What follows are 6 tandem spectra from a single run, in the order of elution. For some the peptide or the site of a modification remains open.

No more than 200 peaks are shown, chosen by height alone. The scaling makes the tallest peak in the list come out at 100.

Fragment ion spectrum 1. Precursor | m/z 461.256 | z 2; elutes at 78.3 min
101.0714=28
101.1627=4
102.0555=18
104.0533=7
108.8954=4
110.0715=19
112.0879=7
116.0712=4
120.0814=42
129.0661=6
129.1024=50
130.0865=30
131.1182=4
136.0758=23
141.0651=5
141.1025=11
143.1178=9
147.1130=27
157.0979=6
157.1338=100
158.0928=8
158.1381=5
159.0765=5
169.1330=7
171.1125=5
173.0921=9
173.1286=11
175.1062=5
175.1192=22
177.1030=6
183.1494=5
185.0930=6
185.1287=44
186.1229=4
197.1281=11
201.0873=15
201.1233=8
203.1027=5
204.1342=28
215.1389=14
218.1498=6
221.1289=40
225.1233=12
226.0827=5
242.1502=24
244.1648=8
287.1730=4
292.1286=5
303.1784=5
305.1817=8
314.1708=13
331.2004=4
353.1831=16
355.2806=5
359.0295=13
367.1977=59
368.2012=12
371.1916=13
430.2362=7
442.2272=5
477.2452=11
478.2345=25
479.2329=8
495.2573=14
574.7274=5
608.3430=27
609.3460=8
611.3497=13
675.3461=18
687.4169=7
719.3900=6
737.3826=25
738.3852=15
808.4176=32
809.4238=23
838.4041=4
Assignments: 147.11 = y1 | 204.13 = y2 | 367.20 = y3 | 495.26 = y4 | 608.34 = y5 | 737.38 = y6 | 808.42 = y7 | 185.13 = b2 | 314.17 = b3 | 129.10 = y1-H2O | 130.09 = y1-NH3 | 186.12 = y2-H2O | 477.25 = y4-H2O | 478.23 = y4-NH3 | 157.13 = a2 | 173.09 = int(AE-CO) | 201.09 = int(AE) | 242.15 = int(LQ) | 292.13 = int(QY) | 353.18 = int(ELQ-H2O) | 371.19 = int(ELQ) | 442.23 = int(AELQ) | 101.07 = imm. Q | 102.06 = imm. E | 136.08 = imm. Y | 158.14 = a2 iso1 | 368.20 = y3 iso1 | 609.35 = y5 iso1 | 738.39 = y6 iso1 | 809.42 = y7 iso1
Match: LAELQYGK
Conf.: 0.99
Other possibilities: nothing close
Chemical formula: C42H68N10O13; Theoretical neutral mass: 920.4967 Da; Protein's organism: Bordetella bronchiseptica; Neutral mass: 920.497 Da; Order not fixed by the main ion series: none

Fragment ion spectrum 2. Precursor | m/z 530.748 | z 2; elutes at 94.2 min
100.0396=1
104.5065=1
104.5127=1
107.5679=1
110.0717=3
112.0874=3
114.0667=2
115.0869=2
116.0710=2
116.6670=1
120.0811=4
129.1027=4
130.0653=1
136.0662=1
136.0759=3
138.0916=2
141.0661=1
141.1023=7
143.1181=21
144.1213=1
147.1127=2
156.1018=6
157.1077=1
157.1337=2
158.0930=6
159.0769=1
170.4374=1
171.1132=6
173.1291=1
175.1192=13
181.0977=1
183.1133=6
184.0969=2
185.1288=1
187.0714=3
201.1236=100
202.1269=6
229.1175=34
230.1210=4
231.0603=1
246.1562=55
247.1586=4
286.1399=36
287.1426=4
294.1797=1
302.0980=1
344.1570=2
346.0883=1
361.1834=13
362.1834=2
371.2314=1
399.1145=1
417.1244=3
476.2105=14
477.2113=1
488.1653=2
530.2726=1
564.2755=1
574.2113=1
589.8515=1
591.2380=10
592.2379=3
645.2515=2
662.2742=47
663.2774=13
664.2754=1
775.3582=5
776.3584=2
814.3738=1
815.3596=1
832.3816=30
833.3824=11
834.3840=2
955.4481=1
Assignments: 175.12 = y1 | 246.16 = y2 | 361.18 = y3 | 476.21 = y4 | 591.24 = y5 | 662.27 = y6 | 775.36 = y7 | 832.38 = y8 | 229.12 = b2 | 286.14 = b3 | 157.11 = y1-H2O | 158.09 = y1-NH3 | 344.16 = y3-NH3 | 574.21 = y5-NH3 | 645.25 = y6-NH3 | 814.37 = y8-H2O | 815.36 = y8-NH3 | 201.12 = a2 | 143.12 = int(LG-CO) | 157.13 = int(IA-CO) | 159.08 = int(AD-CO) | 171.11 = int(LG) | 185.13 = int(IA) | 187.07 = int(AD) | 231.06 = int(DD) | 302.10 = int(ADD) | 346.09 = int(DDD) | 417.12 = int(ADDD) | 112.09 = imm. R-NH3 | 144.12 = int(LG-CO) iso1 | 202.13 = a2 iso1 | 230.12 = b2 iso1 | 247.16 = y2 iso1 | 287.14 = b3 iso1 | 362.18 = y3 iso1 | 477.21 = y4 iso1 | 592.24 = y5 iso1 | 663.28 = y6 iso1 | 664.28 = y6 iso2 | 776.36 = y7 iso1 | 833.38 = y8 iso1 | 834.38 = y8 iso2
Match: DLGIADDDAR
Conf.: 0.99
Other possibilities: nothing close
Chemical formula: C42H69N13O19; Theoretical neutral mass: 1059.4833 Da; Protein's organism: Bordetella bronchiseptica; Neutral mass: 1059.481 Da; Order not fixed by the main ion series: D1-L2

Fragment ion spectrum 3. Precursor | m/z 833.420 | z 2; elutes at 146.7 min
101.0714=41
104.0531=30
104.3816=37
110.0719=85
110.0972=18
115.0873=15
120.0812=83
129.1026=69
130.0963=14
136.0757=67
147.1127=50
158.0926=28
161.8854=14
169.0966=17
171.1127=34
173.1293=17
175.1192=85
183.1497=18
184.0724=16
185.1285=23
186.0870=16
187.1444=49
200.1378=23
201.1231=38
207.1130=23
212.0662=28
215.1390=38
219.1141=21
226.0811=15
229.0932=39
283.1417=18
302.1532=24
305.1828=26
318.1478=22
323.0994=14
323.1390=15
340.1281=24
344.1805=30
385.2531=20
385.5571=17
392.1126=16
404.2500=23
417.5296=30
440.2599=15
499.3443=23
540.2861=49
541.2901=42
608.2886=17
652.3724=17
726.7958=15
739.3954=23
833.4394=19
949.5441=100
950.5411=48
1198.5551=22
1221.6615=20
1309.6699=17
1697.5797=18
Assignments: 147.11 = y1 | 305.18 = y3 | 404.25 = y4 | 652.37 = y6 | 739.40 = y7 | 949.54 = y9 | 1309.67 = y13 | 229.09 = b2 | 129.10 = y1-H2O | 200.14 = y2-H2O | 201.12 = y2-NH3 | 212.07 = b2-NH3 | 340.13 = b3-NH3 | 101.07 = imm. Q | 104.05 = imm. M | 120.08 = imm. F | 950.54 = y9 iso1
Match: NNQGGM(+15.99)VPLSTFVSAK
Conf.: 0.99
Other possibilities: nothing close
Chemical formula: C71H116N20O24S; Theoretical neutral mass: 1664.8192 Da; Protein's organism: Bordetella bronchiseptica; Neutral mass: 1664.825 Da; Order not fixed by the main ion series: G4-V7, P8-L9, T11-F12, S14-A15

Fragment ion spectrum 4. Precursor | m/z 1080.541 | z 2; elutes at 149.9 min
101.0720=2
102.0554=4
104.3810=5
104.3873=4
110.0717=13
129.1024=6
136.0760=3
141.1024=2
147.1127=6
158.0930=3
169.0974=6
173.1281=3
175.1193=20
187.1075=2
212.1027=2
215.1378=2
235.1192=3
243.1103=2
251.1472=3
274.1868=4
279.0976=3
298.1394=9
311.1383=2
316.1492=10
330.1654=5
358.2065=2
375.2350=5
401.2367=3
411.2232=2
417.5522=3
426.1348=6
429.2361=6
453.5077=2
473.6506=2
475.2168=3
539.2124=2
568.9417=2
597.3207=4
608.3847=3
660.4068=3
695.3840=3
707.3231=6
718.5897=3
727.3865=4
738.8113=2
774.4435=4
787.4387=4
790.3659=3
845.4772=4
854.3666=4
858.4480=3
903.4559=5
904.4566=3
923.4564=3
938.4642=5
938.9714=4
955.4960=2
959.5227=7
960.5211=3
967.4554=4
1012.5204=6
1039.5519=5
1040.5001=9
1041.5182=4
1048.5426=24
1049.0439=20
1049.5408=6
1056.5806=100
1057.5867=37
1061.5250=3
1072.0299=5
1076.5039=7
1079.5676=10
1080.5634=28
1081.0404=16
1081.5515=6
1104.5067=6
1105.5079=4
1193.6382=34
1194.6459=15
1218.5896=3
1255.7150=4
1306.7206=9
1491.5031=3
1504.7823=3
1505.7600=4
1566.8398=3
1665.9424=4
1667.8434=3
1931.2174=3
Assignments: 175.12 = y1 | 274.19 = y2 | 375.24 = y3 | 660.41 = y6 | 774.44 = y7 | 845.48 = y8 | 959.52 = y9 | 1056.58 = y10 | 1193.64 = y11 | 597.32 = y11^2 | 1306.72 = y12 | 727.39 = y13^2 | 187.11 = b2 | 316.15 = b3 | 429.24 = b4 | 707.32 = b6 | 854.37 = b7 | 967.46 = b8 | 1104.51 = b9 | 158.09 = y1-NH3 | 358.21 = y3-NH3 | 1039.55 = y10-NH3 | 695.38 = y13-CH4SO^2 | 1504.78 = y14-CH4SO | 1667.84 = y15-CH4SO | 169.10 = b2-H2O | 298.14 = b3-H2O | 411.22 = b4-H2O | 790.37 = b7-CH4SO | 1040.50 = b9-CH4SO | 401.24 = a4 | 1076.50 = a9 | 1048.54 = parent-CH4SO^2 | 1072.03 = parent-NH3^2 | 212.10 = int(PN) | 215.14 = int(TL) | 235.12 = int(HP) | 279.10 = int(YD) | 330.17 = int(SEL) | 426.13 = int(YDM(+15.99)) | 102.06 = imm. E | 110.07 = imm. H | 136.08 = imm. Y | 960.52 = y9 iso1 | 1049.04 = parent-CH4SO^2 iso1 | 1049.54 = parent-CH4SO^2 iso2 | 1057.59 = y10 iso1 | 1105.51 = b9 iso1 | 1194.65 = y11 iso1
Match: VSELYDM(+15.99)IHPNANATLTVR
Conf.: 0.99
Other possibilities: nothing close
Chemical formula: C93H150N26O31S; Theoretical neutral mass: 2159.0681 Da; Protein's organism: Bordetella bronchiseptica; Neutral mass: 2159.067 Da; Order not fixed by the main ion series: V1-S2, Y5-D6, A14-L16

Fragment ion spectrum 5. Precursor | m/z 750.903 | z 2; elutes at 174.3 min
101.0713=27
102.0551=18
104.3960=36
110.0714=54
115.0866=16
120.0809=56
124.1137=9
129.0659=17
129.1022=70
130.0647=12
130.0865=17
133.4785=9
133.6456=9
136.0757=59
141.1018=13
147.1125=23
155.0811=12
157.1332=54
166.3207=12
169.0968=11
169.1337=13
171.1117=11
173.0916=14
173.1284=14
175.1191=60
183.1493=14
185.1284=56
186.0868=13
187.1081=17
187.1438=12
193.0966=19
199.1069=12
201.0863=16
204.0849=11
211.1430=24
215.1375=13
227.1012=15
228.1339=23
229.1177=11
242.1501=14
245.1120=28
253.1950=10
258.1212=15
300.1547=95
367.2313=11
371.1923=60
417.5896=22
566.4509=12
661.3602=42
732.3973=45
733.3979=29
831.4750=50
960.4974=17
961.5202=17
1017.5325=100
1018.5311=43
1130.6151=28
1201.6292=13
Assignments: 175.12 = y1 | 661.36 = y7 | 732.40 = y8 | 831.48 = y9 | 1017.53 = y11 | 1130.62 = y12 | 185.13 = b2 | 300.15 = b3 | 371.19 = b4 | 157.13 = a2 | 101.07 = int(AG-CO) | 129.07 = int(AG) | 171.11 = int(LG) | 228.13 = int(VAG) | 229.12 = int(LD) | 242.15 = int(ALG) | 102.06 = imm. E | 733.40 = y8 iso1 | 1018.53 = y11 iso1
Match: ALDALGEVAGVTSAAR
Conf.: 0.99
Other possibilities: nothing close
Chemical formula: C63H109N19O23; Theoretical neutral mass: 1499.7944 Da; Protein's organism: Bordetella bronchiseptica; Neutral mass: 1499.791 Da; Order not fixed by the main ion series: A1-L2, G6-E7, G10-A15

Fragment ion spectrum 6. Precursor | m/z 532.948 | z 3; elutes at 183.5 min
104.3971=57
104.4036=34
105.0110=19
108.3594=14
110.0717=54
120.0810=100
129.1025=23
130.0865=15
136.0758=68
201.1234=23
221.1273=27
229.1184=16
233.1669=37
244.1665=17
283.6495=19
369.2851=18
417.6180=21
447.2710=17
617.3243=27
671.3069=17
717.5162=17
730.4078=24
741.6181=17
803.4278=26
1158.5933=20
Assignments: 244.17 = y2 | 617.32 = y6 | 730.41 = y7 | 129.10 = y1-H2O | 130.09 = y1-NH3 | 221.13 = a2 | 120.08 = imm. F | 136.08 = imm. Y
Match: TFLDQYVIGQTSPK
Conf.: 0.60
Other possibilities: nothing close
Neutral mass: 1595.822 Da

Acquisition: Origin (species): Bordetella bronchiseptica. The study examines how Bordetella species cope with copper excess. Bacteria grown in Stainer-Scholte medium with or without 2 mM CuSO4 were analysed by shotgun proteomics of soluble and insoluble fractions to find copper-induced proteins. Protease: trypsin. Tandem mass spectra were obtained on Q Exactive.